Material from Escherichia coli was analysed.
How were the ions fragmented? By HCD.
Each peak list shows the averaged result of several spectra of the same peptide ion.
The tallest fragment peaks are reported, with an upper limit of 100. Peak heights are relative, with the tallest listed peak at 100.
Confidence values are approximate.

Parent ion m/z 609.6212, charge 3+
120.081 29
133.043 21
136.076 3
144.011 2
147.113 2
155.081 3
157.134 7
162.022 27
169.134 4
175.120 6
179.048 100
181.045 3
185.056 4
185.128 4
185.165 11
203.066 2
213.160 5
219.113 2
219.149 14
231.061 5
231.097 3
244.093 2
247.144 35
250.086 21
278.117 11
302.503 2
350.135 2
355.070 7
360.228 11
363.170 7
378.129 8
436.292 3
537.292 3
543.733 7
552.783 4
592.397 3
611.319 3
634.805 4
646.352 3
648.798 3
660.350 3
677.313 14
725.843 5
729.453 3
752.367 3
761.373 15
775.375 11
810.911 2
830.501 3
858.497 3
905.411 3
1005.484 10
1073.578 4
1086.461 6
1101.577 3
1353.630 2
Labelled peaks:
m/z 179.05: y1 +C[+57.0215]
m/z 278.12: y2 +V
m/z 231.06: b2 +DD
m/z 378.13: b3 +F
m/z 1086.46: b9
m/z 543.73: b9++
m/z 648.80: b11++ +PL
m/z 1353.63: b12 +G
m/z 677.31: b12++
m/z 725.84: b13++ +P
m/z 775.38: b14++ +V
m/z 203.07: a2
m/z 350.14: a3
m/z 155.08: internal GP
m/z 219.11: internal FA
m/z 231.10: internal ET
m/z 244.09: internal NE
m/z 120.08: imm(F)
m/z 133.04: imm(C(cam))
Top candidate: DDFANETHRPLGPVVC[+57.0215]
Chance of being right: 0.99
Elemental formula: C78H119N23O26S
Monoisotopic mass: 1825.8417 Da
Bond coverage: 8 of 15
Source protein: Bifunctional protein PutA (putA, P09546)
Taxon: Escherichia coli